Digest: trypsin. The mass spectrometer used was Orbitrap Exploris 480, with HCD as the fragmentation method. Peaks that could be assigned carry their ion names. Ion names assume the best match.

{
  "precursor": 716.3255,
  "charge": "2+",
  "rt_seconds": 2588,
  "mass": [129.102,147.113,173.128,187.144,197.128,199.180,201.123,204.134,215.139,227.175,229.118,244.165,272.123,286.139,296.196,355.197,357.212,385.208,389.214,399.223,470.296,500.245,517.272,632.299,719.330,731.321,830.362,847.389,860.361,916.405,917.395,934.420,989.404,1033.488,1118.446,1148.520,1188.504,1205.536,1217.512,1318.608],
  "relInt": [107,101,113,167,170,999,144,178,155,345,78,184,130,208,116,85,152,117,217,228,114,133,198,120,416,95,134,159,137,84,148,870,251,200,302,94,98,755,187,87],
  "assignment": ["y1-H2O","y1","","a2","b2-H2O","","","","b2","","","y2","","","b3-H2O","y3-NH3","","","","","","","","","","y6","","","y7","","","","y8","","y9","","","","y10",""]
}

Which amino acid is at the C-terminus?
Lysine [K].

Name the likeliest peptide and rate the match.
LTVEEEEDDQPK (prob. 99%)
Further peaks fit a co-eluting peptide: LLGDVSQSDQGQGK (2+), giving 204.134 (y2), 227.175 (b2), 389.214 (y4), 399.223 (b4), 517.272 (y5), 632.299 (y6), 719.330 (y7), 847.389 (y8), 934.420 (y9), 1033.488 (y10), 1148.520 (y11), 1205.536 (y12)